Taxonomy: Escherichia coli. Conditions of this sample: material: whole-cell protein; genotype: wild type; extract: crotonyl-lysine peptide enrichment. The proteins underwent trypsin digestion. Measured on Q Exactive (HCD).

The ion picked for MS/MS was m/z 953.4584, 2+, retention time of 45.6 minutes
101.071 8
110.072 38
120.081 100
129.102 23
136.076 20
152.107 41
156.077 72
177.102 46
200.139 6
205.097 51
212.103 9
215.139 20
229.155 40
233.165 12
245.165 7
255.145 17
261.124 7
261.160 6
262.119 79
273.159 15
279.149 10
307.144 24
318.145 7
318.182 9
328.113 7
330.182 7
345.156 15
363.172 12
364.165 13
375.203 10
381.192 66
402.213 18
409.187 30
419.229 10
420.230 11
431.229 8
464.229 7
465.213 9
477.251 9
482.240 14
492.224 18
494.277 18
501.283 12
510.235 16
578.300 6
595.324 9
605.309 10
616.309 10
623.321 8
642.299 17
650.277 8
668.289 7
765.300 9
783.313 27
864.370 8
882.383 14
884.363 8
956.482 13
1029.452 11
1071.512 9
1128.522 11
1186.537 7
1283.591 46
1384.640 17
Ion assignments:
y1 +H	156.077
y2 +V	255.145
y3 +F	402.213
y4 +V	501.283
y5 +D	616.309
y8 +GSK(+68.03)	956.482
y9 +D	1071.512
y10 +D	1186.537
y11 +P	1283.591
y11++	642.299
y12 +T	1384.640
b2 +GF	205.097
b3 +G	262.119
b4 +F	409.187
b6 +IT	623.321
b6-H2O	605.309
a2	177.102
a4	381.192
a6	595.324
internal IT	215.139
internal FI-CO	233.165
internal FI	261.160
internal GFI	318.182
internal PDD	328.113
internal GFIT	419.229
internal PDDGSK(+68.03)	668.289
Imm-H	110.072
Imm-F	120.081
Proposed peptides:
* GFGFITPDDGSK(+68.03)DVFVH (0.90)
Mods: crotonylation on K12; Elemental formula: C89H124N20O27; Monoisotopic mass: 1904.8945 Da; Cleavages seen: 13 of 16; Order taken from the database: G1-F2, G10-K12